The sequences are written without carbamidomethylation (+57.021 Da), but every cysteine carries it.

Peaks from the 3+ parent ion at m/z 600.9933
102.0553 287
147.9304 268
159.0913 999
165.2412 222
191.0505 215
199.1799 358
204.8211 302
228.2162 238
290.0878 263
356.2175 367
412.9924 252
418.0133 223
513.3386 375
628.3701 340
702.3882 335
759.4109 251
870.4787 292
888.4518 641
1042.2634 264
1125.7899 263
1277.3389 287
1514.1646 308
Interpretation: RGLFIDGEWVDPVLGK (probable)
Formula: C84H129N21O23; Mass error: +0.6 ppm; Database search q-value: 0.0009; Measured neutral mass: 1799.958 Da; Stretches of unproven order: R1-D6, W9-V10, P12-K16
Marked peaks: E immonium 102.0553 | W immonium 159.0913 | y5 513.3386 | y6 628.3701 | b6 702.3882 | b7 759.4109 | b8 888.4518

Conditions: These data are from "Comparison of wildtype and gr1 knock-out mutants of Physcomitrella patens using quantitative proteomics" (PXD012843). The sample was sourced from Physcomitrium patens. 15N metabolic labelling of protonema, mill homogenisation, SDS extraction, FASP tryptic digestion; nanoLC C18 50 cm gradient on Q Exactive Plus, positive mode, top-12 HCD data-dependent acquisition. Sample details: material: protonema; treatment: high light; time: 1 h; mixed genotypes: wild type background (plastid roGFP2 sensor line) and gr1 knockout. Digestion of the proteins employed trypsin. These are HCD spectra.